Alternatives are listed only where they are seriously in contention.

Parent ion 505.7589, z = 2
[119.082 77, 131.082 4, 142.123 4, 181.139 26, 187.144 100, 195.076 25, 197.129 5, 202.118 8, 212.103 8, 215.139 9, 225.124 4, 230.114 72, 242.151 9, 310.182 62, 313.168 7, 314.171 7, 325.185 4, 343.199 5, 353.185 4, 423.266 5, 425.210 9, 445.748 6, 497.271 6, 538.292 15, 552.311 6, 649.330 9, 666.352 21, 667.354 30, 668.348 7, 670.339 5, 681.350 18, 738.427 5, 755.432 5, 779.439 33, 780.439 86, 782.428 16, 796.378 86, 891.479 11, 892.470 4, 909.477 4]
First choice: TIDEELER[+6.0201]
Assignment confidence: 99%
Other possibilities: none
PTMs: a heavy SILAC label on R8 | Chemical formula: C35[13C]6H69N11O18 | Theoretical neutral mass: 1009.5023 Da | Explained intensity: 38% | From protein: Thioredoxin-related transmembrane protein 2 (TMX2, Q9Y320) | Protein positions: 145-152 | Neutral mass: 1009.503 Da | Stretches of unproven order: T1-I2
Labelled peaks: 181.14 is y1, 187.14 is a2, 197.13 is b2-18, 215.14 is b2, 310.18 is y2, 423.27 is y3, 552.31 is y4, 681.35 is y5, 796.38 is y6

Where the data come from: The biological source of the sample is Homo sapiens. Sample details: strain: HAP1; material: cells; dose: 5 µM; time: 4 hours; extract: diGly (ubiquitin remnant) peptide enrichment. Protease: trypsin. The mass spectrometer used was Q Exactive Plus, with HCD as the fragmentation method.